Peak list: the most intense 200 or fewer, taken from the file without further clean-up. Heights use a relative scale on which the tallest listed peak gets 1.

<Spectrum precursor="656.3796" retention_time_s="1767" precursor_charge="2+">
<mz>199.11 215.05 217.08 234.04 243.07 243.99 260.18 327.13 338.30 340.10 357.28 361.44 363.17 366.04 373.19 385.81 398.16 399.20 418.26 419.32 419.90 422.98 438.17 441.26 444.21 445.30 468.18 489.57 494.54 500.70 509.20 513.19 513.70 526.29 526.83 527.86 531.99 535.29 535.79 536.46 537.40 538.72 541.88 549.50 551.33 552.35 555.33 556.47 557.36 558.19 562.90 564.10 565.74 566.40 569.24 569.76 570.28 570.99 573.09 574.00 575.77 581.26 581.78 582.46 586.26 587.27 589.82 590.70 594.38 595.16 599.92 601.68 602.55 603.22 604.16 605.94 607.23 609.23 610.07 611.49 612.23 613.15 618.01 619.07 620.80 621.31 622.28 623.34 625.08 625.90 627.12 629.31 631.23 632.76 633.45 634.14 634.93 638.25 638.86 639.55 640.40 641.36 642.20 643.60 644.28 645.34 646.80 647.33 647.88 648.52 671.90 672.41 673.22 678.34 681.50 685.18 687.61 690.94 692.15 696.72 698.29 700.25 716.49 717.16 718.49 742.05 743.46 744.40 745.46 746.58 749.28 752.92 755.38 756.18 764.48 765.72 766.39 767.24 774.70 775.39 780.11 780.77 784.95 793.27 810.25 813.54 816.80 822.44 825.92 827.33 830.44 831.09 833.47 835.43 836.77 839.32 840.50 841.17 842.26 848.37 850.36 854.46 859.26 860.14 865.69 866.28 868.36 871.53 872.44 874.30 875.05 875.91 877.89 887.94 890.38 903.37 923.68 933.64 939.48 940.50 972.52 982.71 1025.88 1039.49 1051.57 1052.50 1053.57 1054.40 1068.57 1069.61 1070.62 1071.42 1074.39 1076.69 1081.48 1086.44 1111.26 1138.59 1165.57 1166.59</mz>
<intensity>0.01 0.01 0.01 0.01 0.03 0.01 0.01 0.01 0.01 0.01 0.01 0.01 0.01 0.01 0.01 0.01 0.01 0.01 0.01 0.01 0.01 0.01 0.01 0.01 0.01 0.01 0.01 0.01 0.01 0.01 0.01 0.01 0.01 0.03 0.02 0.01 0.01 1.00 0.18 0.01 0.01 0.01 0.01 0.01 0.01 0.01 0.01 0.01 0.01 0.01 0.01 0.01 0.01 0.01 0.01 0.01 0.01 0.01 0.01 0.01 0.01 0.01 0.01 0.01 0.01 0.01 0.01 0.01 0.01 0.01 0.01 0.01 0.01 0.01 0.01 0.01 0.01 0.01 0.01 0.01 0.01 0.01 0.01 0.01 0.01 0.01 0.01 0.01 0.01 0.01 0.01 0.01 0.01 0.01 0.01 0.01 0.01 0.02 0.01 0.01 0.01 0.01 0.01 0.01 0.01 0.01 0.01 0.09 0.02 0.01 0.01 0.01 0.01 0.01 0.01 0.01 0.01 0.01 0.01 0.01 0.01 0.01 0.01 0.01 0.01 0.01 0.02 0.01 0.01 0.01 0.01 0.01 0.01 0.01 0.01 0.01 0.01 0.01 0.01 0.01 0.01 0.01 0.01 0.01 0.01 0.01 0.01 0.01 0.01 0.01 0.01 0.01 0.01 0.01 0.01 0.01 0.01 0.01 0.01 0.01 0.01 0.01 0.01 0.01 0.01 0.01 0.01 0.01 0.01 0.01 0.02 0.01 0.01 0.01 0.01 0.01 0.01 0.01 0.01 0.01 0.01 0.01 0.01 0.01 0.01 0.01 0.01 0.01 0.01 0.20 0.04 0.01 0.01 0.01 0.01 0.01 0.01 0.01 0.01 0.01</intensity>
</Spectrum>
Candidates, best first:
1) LEPTQADIALLK	0.90
Chemical formula: C59H102N14O19; Matched intensity: 65%; Bonds covered: 1 of 11; Source protein: Apolipoprotein(a) (LPA, P08519); Residues: 1898-1909; Cleavage: one end was not made by the enzyme
Peak identities: 535.29 y10++, 1069.61 y10, 647.33 prec-H2O++, 1070.62 y10 isotope, 526.29 y10-H2O++

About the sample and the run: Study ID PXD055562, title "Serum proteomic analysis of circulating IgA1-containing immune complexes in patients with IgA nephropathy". Sample from Homo sapiens. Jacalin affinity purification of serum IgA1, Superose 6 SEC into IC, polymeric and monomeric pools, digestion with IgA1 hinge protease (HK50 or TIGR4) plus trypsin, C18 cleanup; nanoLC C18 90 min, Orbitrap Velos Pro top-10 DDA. Cleavage enzyme: trypsin. Instrument used: LTQ Orbitrap Velos. Expect fragment mass errors of up to 0.5 m/z.